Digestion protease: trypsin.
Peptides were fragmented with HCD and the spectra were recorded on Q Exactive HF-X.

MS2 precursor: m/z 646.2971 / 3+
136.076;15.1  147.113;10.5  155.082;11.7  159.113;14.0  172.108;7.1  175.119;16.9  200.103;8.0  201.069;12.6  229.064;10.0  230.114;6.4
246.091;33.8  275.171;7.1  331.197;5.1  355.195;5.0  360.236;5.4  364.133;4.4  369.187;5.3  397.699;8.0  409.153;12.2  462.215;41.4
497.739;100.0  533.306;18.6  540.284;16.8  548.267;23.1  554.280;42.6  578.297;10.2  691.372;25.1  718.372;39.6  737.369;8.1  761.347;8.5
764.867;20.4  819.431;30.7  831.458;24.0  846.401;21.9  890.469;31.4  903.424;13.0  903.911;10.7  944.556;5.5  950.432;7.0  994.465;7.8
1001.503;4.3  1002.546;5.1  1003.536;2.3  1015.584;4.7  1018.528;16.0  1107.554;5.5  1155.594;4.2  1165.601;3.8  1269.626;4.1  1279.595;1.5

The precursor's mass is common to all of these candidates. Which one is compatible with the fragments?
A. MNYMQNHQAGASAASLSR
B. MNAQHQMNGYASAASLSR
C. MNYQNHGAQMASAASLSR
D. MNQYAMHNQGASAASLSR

A, which is MNYMQNHQAGASAASLSR. The counts of b and y ions that match are 14 for A, 6 for B, 8 for C and 7 for D.

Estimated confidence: secure, 99%
Explained peaks: {"136.076": "immonium Y", "175.119": "y1", "200.103": "int(AGA)", "229.064": "b2-NH3", "246.091": "b2", "409.153": "b3", "533.306": "y5", "578.297": "y12++", "691.372": "y7", "764.867": "y15++", "819.431": "y9", "846.401": "y16++", "890.469": "y10", "903.424": "y17++", "1001.503": "y11-NH3", "1018.528": "y11", "1155.594": "y12", "1269.626": "y13"}
Probable co-eluting peptide: TQVRDHGEALLAVGSEQK (3+, m/z 646.67): y1 147.113, b2 230.114, y2 275.171, y5 548.267, y7 718.372, b6 737.369, y8 831.458, b9 994.465, y10 1015.584, b10 1107.554